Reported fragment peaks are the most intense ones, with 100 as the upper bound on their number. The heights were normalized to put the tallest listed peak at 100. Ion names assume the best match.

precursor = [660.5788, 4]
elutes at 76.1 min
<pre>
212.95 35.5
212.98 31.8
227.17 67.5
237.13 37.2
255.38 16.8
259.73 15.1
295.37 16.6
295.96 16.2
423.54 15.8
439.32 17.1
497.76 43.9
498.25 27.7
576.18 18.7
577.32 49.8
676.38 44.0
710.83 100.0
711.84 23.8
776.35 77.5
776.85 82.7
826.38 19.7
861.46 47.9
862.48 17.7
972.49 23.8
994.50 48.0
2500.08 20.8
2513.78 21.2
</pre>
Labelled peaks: 577.32 -> y_5+ | 676.38 -> y_6+ +V | 861.46 -> y_8+ +NA | 237.13 -> b_2+ +VH | 710.83 -> b_12++ | 776.35 -> b_13++ +M | 972.49 -> y_9-NH3+ | 776.85 -> b_13++ isotope
Possible peptides:
#1 VHAIQC[+71.0371]DVRDPDMVQNAVSETIK (confidence 0.90)
Modified residues: propionamide on C6 | Chemical formula: C110H183N33O38S2 | Calculated monoisotopic mass: 2638.2843 Da | Error: +0.7 ppm | Explained intensity: 49% | Taxon: Bos taurus

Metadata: The sample was obtained from Bos taurus. Sample details: strain: German Holstein; material: kidney cortex and medulla; medium: total mixed ration, 15% crude protein. Digestion enzyme: trypsin. The spectra were recorded on Q Exactive HF.